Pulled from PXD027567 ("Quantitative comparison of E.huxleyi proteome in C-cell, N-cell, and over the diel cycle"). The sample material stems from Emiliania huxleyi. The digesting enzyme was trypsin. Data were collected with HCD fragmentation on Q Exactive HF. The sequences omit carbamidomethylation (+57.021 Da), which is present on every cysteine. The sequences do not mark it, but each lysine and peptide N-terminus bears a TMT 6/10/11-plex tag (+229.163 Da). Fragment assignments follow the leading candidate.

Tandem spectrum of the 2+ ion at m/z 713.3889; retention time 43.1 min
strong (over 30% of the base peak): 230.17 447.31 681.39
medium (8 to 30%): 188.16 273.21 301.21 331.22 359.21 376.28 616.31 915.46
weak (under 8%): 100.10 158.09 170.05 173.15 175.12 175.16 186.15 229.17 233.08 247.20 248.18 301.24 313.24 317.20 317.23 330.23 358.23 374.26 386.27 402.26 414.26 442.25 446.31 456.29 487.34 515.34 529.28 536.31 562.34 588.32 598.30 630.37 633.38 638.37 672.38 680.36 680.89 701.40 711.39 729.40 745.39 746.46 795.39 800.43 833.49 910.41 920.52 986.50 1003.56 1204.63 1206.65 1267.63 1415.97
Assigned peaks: {"376.28": "y1 +K", "447.31": "y2 +A", "562.34": "y3 +D", "633.38": "y4 +A", "746.46": "y5 +I", "833.49": "y6 +S", "920.52": "y7 +S", "359.21": "b1 +E", "1003.56": "y8-CH4SO", "442.25": "b2-CH4SO", "529.28": "b3-CH4SO", "616.31": "b4-CH4SO", "729.40": "b5-CH4SO", "800.43": "b6-CH4SO", "915.46": "b7-CH4SO", "986.50": "b8-CH4SO", "331.22": "a1", "681.39": "parent-CH4SO^2", "230.17": "whole tag"}
Putative peptide: EM(ox)SSIADAK
Confidence: confident
Mods: oxidation on M2 | Chemical formula: C54[13C]8H106N12[15N]2O21S | Error: +3.2 ppm | Neutral mass: 1424.763 Da | Residues whose order the peaks leave open: none